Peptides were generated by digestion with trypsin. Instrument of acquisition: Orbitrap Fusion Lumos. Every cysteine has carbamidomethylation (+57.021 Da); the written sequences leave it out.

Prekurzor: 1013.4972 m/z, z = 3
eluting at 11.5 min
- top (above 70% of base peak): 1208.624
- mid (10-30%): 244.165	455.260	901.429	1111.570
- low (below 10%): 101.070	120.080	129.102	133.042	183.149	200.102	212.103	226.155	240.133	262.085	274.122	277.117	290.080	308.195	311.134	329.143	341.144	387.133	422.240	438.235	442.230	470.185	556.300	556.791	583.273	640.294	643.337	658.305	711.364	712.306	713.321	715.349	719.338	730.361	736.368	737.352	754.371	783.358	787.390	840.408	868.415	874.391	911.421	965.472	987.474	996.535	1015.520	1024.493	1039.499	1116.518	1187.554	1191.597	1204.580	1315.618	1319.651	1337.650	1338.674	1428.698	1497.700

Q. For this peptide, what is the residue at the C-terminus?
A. K, lysine.

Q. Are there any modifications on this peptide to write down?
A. No.

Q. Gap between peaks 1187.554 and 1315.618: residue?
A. Difference 128.064, in line with glutamine (Q) (residue mass 128.059).

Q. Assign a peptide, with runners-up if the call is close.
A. FEKPENEIEAQLICEPPINGSSTPNPK
Confidence: very high

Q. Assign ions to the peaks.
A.
101.070 immonium Q
120.080 immonium F
129.102 y1-H2O
133.042 immonium C(cam)
200.102 internal AQ
212.103 internal PN
226.155 y2-H2O
244.165 y2
262.085 internal CE-CO
274.122 internal IC
277.117 b2
290.080 internal CE
308.195 internal PPI
311.134 internal EAQ-H2O
329.143 internal EAQ
341.144 internal PEN
387.133 internal CEP
422.240 internal PPIN
438.235 y4-NH3
442.230 internal IEAQ
455.260 y4
470.185 internal PENE
556.300 y5
583.273 internal PENEI
643.337 y6
658.305 b11^2
730.361 y7
787.390 y8
874.391 b7
901.429 y9
987.474 b8
1111.570 y11
1116.518 b9
1187.554 b10
1191.597 y12-NH3
1204.580 y22^2
1208.624 y12
1315.618 b11
1319.651 y13-H2O
1337.650 y13
1428.698 b12
1497.700 y14

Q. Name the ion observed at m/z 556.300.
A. m/z 556.300 represents y5, namely the last 5 residues (TPNPK), charge 1+.

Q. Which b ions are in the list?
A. b2, b7, b8, b9, b10, b11 and b12.

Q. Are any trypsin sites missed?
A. Count: 0.